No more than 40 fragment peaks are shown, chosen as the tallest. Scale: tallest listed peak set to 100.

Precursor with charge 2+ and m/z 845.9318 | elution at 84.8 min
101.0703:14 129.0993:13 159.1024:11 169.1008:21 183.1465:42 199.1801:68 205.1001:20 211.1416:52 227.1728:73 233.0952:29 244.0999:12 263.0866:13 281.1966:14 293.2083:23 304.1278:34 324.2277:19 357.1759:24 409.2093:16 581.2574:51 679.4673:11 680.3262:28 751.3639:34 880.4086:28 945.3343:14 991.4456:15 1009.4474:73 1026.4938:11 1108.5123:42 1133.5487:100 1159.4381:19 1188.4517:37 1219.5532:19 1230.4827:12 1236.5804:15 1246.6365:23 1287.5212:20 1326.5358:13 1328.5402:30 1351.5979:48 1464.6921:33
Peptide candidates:
1) ILLDQVEEAVGDFDK (prob. 99%)
Modified residues: none
Mass error: +1.7 ppm
Explained intensity: 50%
Bond coverage: 10 of 14
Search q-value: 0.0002
Measured neutral mass: 1689.849 Da
Fragment annotation: Imm-Q at 101.0703, a2 at 199.1801, b2 at 227.1728, int LDQ at 357.1759, y3 at 409.2093, y5 at 581.2574, y6 at 680.3262, y7 at 751.3639, y8 at 880.4086, y9-H2O at 991.4456, y9 at 1009.4474, y10 at 1108.5123, y11-NH3 at 1219.5532, y11 at 1236.5804, y12 at 1351.5979, y13 at 1464.6921

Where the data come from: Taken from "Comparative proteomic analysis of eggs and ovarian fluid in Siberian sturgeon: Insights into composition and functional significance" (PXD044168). Sampled organism(s): Acipenser baerii. The digesting enzyme was trypsin. Instrument: Orbitrap Exploris 480.